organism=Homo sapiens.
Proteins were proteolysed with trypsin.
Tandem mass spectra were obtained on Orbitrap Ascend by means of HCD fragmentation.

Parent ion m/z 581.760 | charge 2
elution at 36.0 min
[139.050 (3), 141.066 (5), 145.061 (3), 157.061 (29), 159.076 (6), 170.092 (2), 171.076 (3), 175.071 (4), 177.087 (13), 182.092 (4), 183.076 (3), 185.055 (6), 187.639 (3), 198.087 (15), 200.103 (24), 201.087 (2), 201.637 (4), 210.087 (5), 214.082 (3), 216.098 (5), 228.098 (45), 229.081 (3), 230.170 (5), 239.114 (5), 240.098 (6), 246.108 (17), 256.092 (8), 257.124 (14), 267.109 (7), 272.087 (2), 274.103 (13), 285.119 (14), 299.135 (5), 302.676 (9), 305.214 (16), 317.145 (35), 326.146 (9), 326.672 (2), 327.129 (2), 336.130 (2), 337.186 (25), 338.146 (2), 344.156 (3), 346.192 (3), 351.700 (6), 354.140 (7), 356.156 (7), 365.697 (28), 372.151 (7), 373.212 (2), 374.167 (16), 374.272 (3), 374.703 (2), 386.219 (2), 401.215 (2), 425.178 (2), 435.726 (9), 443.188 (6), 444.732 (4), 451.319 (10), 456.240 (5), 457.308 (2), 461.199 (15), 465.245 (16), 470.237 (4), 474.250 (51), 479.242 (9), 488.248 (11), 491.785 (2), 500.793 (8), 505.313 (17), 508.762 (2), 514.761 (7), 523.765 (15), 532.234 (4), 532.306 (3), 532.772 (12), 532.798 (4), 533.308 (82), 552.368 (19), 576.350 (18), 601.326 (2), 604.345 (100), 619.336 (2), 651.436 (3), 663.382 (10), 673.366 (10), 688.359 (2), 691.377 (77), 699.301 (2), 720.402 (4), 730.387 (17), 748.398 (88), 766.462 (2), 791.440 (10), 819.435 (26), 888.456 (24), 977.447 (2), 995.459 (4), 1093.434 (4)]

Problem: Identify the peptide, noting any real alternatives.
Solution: [TMTpro]-PMASGAS[Phospho]SA 95%

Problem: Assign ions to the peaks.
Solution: 177.087 = y2, 533.308 = b2, 604.345 = b3, 691.377 = b4, 748.398 = b5, 819.435 = b6, 159.076 = y2-H2O, 246.108 = y3-H3PO4, 317.145 = y4-H3PO4, 374.167 = y5-H3PO4, 461.199 = y6-H3PO4, 532.234 = y7-H3PO4, 673.366 = b4-H2O, 730.387 = b5-H2O, 888.456 = b7-H3PO4, 374.272 = a1, 505.313 = a2, 576.350 = a3, 663.382 = a4, 720.402 = a5, 791.440 = a6, 532.772 = prec-H3PO4++, 145.061 = internal SG, 198.087 = internal ASG-H2O, 216.098 = internal ASG, 305.214 = cleaved tag

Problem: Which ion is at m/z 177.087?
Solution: The signal at m/z 177.087 corresponds to y2, namely the last 2 residues (SA), charge 1+.